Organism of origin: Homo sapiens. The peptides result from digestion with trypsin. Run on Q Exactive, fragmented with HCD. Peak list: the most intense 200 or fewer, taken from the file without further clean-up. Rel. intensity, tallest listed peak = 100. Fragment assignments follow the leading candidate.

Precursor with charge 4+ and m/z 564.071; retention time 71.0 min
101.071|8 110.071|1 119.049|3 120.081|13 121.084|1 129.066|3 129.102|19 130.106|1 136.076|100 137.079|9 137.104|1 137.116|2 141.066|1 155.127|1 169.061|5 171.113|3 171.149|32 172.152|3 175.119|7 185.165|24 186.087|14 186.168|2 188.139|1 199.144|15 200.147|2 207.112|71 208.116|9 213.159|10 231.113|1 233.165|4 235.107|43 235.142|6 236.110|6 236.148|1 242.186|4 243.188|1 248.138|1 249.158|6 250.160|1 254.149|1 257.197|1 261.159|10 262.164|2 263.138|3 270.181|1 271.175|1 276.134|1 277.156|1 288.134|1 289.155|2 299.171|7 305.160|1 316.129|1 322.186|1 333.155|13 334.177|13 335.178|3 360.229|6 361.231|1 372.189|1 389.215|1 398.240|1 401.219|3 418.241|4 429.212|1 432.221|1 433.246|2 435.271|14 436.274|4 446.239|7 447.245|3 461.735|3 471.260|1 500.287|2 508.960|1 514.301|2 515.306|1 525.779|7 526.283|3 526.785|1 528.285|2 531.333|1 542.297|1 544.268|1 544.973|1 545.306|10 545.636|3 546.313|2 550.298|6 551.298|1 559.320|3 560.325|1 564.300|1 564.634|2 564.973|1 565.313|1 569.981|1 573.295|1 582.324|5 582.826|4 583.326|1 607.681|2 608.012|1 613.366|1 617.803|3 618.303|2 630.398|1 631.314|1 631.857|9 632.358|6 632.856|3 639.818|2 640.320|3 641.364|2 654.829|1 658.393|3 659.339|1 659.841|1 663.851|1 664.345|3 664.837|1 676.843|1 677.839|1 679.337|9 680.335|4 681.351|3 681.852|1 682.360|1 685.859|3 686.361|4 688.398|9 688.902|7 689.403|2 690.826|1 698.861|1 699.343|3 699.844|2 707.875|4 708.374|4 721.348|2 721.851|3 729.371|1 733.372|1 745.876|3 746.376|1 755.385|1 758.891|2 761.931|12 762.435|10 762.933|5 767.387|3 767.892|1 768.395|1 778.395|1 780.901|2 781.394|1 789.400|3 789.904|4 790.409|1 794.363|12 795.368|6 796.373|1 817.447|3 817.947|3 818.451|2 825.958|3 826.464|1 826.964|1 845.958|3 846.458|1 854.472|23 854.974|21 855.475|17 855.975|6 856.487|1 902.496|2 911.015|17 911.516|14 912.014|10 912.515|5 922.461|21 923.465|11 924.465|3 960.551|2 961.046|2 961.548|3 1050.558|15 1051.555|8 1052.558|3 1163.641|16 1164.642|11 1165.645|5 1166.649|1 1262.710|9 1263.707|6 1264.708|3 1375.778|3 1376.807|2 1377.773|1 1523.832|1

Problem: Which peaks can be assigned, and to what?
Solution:
| m/z | ion |
|---|---|
| 175.119 | y1 |
| 322.186 | y2 |
| 435.271 | y3 |
| 550.298 | y4 |
| 679.337 | y5 |
| 794.363 | y6 |
| 922.461 | y7 |
| 461.735 | y7^2+ |
| 1050.558 | y8 |
| 525.779 | y8^2+ |
| 1163.641 | y9 |
| 582.324 | y9^2+ |
| 1262.710 | y10 |
| 631.857 | y10^2+ |
| 1375.778 | y11 |
| 688.398 | y11^2+ |
| 761.931 | y12^2+ |
| 825.958 | y13^2+ |
| 854.472 | y14^2+ |
| 569.981 | y14^3+ |
| 911.015 | y15^2+ |
| 607.681 | y15^3+ |
| 960.551 | y16^2+ |
| 546.313 | y18^4+ |
| 235.107 | b2 |
| 334.177 | b3 |
| 433.246 | b4 |
| 305.160 | y2-NH3 |
| 418.241 | y3-NH3 |
| 817.447 | y13-NH3^2+ |
| 845.958 | y14-NH3^2+ |
| 902.496 | y15-NH3^2+ |
| 207.112 | a2 |
| 171.113 | int(LG) |
| 171.149 | int(VV-CO) |
| 185.165 | int(VL-CO) |
| 186.087 | int(GQ) |
| 199.144 | int(VV) |
| 213.159 | int(VL) |
| 233.165 | int(FL-CO) |
| 235.142 | int(YV-CO) |
| 242.186 | int(LK) |
| 248.138 | int(QF-CO) |
| 257.197 | int(KK) |
| 261.159 | int(FL) |
| 263.138 | int(YV) |
| 270.181 | int(VLG) |
| 276.134 | int(QF) |
| 299.171 | int(LGQ) |
| 333.155 | int(GQF) |
| 360.229 | int(FLV) |
| 389.215 | int(QFL) |
| 398.240 | int(VLGQ) |
| 446.239 | int(LGQF) |
| 101.071 | imm. Q |
| 120.081 | imm. F |
| 136.076 | imm. Y |
| 121.084 | imm. F iso1 |
| 137.079 | imm. Y iso1 |
| 172.152 | int(VV-CO) iso1 |
| 186.168 | int(VL-CO) iso1 |
| 200.147 | int(VV) iso1 |
| 208.116 | a2 iso1 |
| 236.110 | b2 iso1 |
| 236.148 | int(YV-CO) iso1 |
| 243.188 | int(LK) iso1 |
| 262.164 | int(FL) iso1 |
| 335.178 | b3 iso1 |
| 361.231 | int(FLV) iso1 |
| 436.274 | y3 iso1 |
| 447.245 | int(LGQF) iso1 |
| 526.283 | y8^2+ iso1 |
| 526.785 | y8^2+ iso2 |
| 551.298 | y4 iso1 |
| 582.826 | y9^2+ iso1 |
| 583.326 | y9^2+ iso2 |
| 608.012 | y15^3+ iso1 |
| 632.358 | y10^2+ iso1 |
| 632.856 | y10^2+ iso2 |
| 680.335 | y5 iso1 |
| 688.902 | y11^2+ iso1 |
| 689.403 | y11^2+ iso2 |
| 762.435 | y12^2+ iso1 |
| 762.933 | y12^2+ iso2 |
| 795.368 | y6 iso1 |
| 796.373 | y6 iso2 |
| 817.947 | y13-NH3^2+ iso1 |
| 818.451 | y13-NH3^2+ iso2 |
| 826.464 | y13^2+ iso1 |
| 826.964 | y13^2+ iso2 |
| 846.458 | y14-NH3^2+ iso1 |
| 854.974 | y14^2+ iso1 |
| 855.475 | y14^2+ iso2 |
| 855.975 | y14^2+ iso3 |
| 911.516 | y15^2+ iso1 |
| 912.014 | y15^2+ iso2 |
| 912.515 | y15^2+ iso3 |
| 923.465 | y7 iso1 |
| 924.465 | y7 iso2 |
| 961.046 | y16^2+ iso1 |
| 961.548 | y16^2+ iso2 |
| 1051.555 | y8 iso1 |
| 1052.558 | y8 iso2 |
| 1164.642 | y9 iso1 |
| 1165.645 | y9 iso2 |
| 1166.649 | y9 iso3 |
| 1263.707 | y10 iso1 |
| 1264.708 | y10 iso2 |

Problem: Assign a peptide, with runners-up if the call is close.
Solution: AYVVLGQFLVLKKDEDLFR (prob. 0.99)